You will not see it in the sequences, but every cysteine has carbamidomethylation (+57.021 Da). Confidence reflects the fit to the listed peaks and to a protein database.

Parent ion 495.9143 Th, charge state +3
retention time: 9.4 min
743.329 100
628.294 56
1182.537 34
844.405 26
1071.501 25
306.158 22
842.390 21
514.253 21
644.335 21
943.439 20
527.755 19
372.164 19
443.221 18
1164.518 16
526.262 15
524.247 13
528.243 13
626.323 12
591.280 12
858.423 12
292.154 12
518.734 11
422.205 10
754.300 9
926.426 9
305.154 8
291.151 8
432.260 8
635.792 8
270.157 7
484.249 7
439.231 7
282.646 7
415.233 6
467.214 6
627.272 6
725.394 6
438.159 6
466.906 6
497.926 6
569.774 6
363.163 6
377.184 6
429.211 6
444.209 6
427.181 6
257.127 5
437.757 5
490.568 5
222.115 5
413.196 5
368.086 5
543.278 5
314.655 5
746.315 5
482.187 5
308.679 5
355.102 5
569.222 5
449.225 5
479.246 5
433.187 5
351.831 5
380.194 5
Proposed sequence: SKAQQTVDNAHMR (99%)
Modifications: none
Calculated monoisotopic mass: 1484.7154 Da
Precursor error: +3.8 ppm
Intensity explained: 61%
Backbone bonds with an ion: 9 of 12
Species: Brucella abortus
Order not shown by the fragments: S1-K2, A3-Q4, M12-R13
Peak assignments: y(3)^2+ (222.115), y(2) (306.158), y(5)^2+ (314.655), y(6)-H2O^2+ (363.163), y(6)^2+ (372.164), b(4) (415.233), internal AQQT (429.211), y(3) (443.221), internal QTVD (444.209), y(4) (514.253), b(5)-NH3 (526.262), b(5) (543.278), y(10)-H2O^2+ (591.280), b(6)-H2O (626.323), y(5) (628.294), y(11)^2+ (635.792), b(6) (644.335), b(7)-H2O (725.394), y(6) (743.329), y(7) (842.390), b(8) (858.423), y(8)-NH3 (926.426), y(8) (943.439), y(9) (1071.501), y(10)-NH3 (1182.537)

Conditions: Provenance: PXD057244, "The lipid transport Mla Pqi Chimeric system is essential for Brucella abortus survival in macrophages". Origin (species): Brucella abortus. Sample conditions: material: cell lysate; extract: Strep-tag affinity pull-down of MpcA (MagStrep XT beads). The peptides result from digestion with trypsin. Spectra were acquired on timsTOF Pro.